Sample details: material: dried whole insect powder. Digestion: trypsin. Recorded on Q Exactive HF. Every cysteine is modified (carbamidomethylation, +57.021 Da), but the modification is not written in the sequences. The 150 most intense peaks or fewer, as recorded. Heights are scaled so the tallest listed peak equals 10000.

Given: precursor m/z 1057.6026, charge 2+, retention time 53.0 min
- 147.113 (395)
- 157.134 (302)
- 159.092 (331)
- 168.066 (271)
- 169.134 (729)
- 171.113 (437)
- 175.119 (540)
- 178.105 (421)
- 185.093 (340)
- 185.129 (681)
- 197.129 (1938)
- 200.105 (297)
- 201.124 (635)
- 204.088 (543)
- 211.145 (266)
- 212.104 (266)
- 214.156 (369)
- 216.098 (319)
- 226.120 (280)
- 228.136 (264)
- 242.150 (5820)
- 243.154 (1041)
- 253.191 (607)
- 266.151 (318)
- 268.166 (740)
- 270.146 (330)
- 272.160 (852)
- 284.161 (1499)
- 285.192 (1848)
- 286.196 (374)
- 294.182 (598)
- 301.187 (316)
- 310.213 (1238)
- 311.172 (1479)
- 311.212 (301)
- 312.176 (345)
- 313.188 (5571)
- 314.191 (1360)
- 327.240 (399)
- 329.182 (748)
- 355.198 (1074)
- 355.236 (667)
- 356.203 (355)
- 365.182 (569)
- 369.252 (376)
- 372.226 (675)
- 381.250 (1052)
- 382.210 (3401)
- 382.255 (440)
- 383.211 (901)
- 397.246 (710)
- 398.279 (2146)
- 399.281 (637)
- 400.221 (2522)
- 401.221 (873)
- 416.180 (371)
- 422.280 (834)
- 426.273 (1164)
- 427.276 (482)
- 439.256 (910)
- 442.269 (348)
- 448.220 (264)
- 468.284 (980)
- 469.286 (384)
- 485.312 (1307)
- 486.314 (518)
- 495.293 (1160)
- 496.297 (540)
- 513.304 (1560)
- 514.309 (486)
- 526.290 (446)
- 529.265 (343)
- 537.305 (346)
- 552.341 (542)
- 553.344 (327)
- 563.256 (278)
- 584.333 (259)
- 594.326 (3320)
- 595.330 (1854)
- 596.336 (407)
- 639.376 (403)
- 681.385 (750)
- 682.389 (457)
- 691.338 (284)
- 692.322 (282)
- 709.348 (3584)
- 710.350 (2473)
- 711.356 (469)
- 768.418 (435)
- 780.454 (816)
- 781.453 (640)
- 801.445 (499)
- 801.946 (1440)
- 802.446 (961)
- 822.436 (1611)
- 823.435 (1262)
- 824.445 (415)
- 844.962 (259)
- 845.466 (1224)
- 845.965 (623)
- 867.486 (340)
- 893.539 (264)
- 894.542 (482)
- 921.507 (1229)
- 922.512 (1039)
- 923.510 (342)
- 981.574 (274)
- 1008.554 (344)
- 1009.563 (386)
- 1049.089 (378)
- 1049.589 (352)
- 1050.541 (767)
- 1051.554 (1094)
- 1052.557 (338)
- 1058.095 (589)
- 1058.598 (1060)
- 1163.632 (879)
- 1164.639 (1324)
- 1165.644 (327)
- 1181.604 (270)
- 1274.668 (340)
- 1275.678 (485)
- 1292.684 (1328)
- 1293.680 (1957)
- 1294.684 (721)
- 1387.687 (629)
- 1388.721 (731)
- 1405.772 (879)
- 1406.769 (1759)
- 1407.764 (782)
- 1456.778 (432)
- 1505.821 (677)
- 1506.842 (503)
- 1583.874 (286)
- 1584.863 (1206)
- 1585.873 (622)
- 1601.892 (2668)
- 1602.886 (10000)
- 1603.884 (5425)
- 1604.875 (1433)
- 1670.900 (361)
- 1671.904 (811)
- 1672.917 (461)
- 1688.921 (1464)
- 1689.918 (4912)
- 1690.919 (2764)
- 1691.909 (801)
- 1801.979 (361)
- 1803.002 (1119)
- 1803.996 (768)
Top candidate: AGLALSPVIELEVLDGDKFK (confident, 99%)
Modified residues: none
Elemental formula: C97H160N22O30
Precursor mass error: +11.1 ppm
Explained intensity: 50%
Backbone bonds with an ion: 16 of 19
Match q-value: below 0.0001
Source protein: Fatty acid-binding protein, muscle (P41509)
Residues: 34-53
Neutral mass: 2113.191 Da
Peak assignments:
m/z 242.150: b_3
m/z 313.188: b_4
m/z 709.348: y_6
m/z 594.326: y_5
m/z 1601.892: y_14
m/z 710.350: y_6 isotope
m/z 398.279: a_5
m/z 1293.680: y_11 isotope
m/z 595.330: y_5 isotope
m/z 285.192: a_4
m/z 822.436: y_7
m/z 513.304: b_6
m/z 284.161: SPV internal
m/z 1688.921: y_15
m/z 314.191: b_4 isotope
m/z 1292.684: y_11
m/z 485.312: a_6
m/z 823.435: y_7 isotope
m/z 310.213: PVI internal
m/z 921.507: y_8
m/z 1584.863: y_14-NH3
m/z 426.273: b_5
m/z 495.293: b_6-H2O
m/z 1803.002: b_18-H2O
m/z 243.154: b_3 isotope
m/z 922.512: y_8 isotope
m/z 439.256: PVIE internal
m/z 1163.632: y_10
m/z 1405.772: y_12
m/z 272.160: ALS internal
m/z 422.280: y_3
m/z 1803.996: b_18-H2O isotope
m/z 1050.541: y_9
m/z 681.385: PVIELE internal
m/z 1388.721: y_12-NH3
m/z 1294.684: y_11 2nd isotope
m/z 397.246: LSPV internal
m/z 355.236: GLAL internal
m/z 399.281: a_5 isotope
m/z 1585.873: y_14-NH3 isotope
m/z 294.182: y_2
m/z 552.341: PVIEL internal
m/z 496.297: b_6-H2O isotope
m/z 486.314: a_6 isotope
m/z 801.445: y_14^2+
m/z 514.309: b_6 isotope
m/z 1275.678: y_11-H2O isotope
m/z 427.276: b_5 isotope
m/z 711.356: y_6 2nd isotope
m/z 682.389: PVIELE internal isotope
m/z 824.445: y_7 2nd isotope
m/z 596.336: y_5 2nd isotope
m/z 147.113: y_1
m/z 1049.089: parent-NH3^2+
m/z 286.196: a_4 isotope
m/z 416.180: DGDK internal
m/z 214.156: a_3
m/z 1670.900: y_15-H2O
m/z 1049.589: parent-NH3^2+ isotope
m/z 537.305: y_4
m/z 923.510: y_8 2nd isotope
m/z 1274.668: y_11-H2O
m/z 553.344: PVIEL internal isotope
m/z 266.151: SPV-H2O internal
m/z 1583.874: y_14-H2O
m/z 691.338: y_6-H2O
m/z 692.322: y_6-NH3
m/z 448.220: GDKF internal
m/z 844.962: y_15^2+